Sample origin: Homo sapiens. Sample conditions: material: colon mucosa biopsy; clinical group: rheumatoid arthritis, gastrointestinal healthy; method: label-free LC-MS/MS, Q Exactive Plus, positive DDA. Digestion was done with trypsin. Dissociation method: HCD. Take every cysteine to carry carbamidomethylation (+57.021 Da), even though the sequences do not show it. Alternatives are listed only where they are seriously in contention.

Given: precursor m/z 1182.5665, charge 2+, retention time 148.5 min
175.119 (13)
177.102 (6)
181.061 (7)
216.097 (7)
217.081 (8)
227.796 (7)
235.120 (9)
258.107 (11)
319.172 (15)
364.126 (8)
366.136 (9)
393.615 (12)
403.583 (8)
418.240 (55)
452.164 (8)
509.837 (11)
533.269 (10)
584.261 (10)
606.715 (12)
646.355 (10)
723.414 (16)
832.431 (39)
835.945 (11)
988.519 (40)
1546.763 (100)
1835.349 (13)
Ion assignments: y1 +R at 175.12 | y3 +GS at 319.17 | y4 +V at 418.24 | y5 +D at 533.27 | y6 +I at 646.36 | y7 +W at 832.43 | y9 +GV at 988.52 | y14 at 1546.76 | b6-H2O at 584.26 | int. QS at 216.10 | int. SE at 217.08 | int. EQ at 258.11
Candidate sequences:
- VASEQSSQPTCTVGVWIDVGSR picked at isotope +1 - fairly confident
PTMs: only the fixed ones; Chemical formula: C99H159N29O36S; Monoisotopic mass: 2362.1223 Da; Matched intensity: 70%; Bonds covered: 8 of 21; Taxon: Homo sapiens; Measured neutral mass: 2363.118 Da (M+1 peak); Residues whose order the peaks leave open: V1-Q8, P9-V13, G14-V15, G20-S21